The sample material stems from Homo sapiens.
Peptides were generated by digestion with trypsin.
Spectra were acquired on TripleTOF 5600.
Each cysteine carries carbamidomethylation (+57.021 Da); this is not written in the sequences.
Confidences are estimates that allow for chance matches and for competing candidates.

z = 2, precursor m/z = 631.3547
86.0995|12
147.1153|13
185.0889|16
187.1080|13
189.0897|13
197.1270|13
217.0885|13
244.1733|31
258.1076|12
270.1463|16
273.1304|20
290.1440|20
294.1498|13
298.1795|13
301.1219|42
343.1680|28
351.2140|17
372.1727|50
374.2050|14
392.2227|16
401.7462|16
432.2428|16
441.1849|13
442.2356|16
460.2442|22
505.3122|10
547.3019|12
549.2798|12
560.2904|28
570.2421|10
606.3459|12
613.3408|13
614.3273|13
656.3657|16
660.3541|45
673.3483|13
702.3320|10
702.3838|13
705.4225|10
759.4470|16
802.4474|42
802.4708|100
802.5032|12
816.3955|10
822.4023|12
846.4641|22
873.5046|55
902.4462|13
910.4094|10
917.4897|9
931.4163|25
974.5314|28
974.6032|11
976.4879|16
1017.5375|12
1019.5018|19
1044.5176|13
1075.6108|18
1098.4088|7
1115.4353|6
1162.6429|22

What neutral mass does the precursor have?
1260.695 Da, obtained as 2 × (m/z − 1.00728).

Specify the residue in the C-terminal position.
Lysine, i.e. K.

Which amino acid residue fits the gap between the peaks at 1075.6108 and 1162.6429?
The residue mass of serine (S) is 87.0320, which matches the gap of 87.0321.

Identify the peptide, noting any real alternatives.
VSTTAPVTLASSK
ID confidence: 0.99

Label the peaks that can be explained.
L/I immonium: 86.10
y1: 147.12
b2: 187.11
b3-H2O: 270.15
int. PVT: 298.18
y4-H2O: 374.21
y4: 392.22
y8(2+): 401.75
b5-H2O: 442.24
b5: 460.24
y6: 606.35
b7: 656.37
y7: 705.42
y8: 802.47
y9: 873.50
y11: 1075.61
y12: 1162.64

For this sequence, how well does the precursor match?
Expected m/z 631.3535; deviation +1.8 ppm.

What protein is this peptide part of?
Probable JmjC domain-containing histone demethylation protein 2C (JMJD1C, Q15652), residues 1450 to 1462.